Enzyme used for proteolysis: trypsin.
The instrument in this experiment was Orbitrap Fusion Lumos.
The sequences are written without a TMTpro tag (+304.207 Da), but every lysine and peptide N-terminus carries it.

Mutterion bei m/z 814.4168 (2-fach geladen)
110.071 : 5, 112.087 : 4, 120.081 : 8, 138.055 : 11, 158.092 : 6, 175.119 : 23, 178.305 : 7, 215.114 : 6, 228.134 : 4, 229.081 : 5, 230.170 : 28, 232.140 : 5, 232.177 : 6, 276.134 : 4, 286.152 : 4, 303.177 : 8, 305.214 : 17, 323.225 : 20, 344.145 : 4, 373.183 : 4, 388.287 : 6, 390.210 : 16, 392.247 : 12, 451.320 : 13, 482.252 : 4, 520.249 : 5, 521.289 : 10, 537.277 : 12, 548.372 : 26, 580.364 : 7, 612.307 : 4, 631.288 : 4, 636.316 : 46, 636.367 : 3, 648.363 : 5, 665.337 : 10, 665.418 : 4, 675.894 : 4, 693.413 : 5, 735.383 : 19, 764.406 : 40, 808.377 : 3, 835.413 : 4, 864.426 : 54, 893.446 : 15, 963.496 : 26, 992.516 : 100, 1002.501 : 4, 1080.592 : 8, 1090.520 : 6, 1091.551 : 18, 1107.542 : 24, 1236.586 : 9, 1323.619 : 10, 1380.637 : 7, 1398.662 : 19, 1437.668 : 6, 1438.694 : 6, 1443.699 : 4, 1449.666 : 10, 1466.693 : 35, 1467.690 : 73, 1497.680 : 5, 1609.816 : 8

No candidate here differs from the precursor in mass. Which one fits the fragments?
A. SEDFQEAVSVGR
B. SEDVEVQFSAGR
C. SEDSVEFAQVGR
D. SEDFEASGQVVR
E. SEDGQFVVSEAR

It is B, SEDVEVQFSAGR.

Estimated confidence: 99%
Assigned peaks:
992.516,y9
864.426,b5
636.316,b3
764.406,y7
963.496,b6
1107.542,y10
175.119,y1
735.383,b4
1091.551,b7
305.214,cleaved tag
390.210,y4
893.446,y8
537.277,y5
392.247,b1
665.337,y6
521.289,b2
1236.586,y11
303.177,y3
120.081,imm. F
158.092,y1-NH3
215.114,y2-NH3
1090.520,y10-NH3
232.140,y2
520.249,y5-NH3
373.183,y4-NH3
228.134,internal VQ
112.087,imm. R-NH3
344.145,internal EDV
286.152,y3-NH3
276.134,internal QF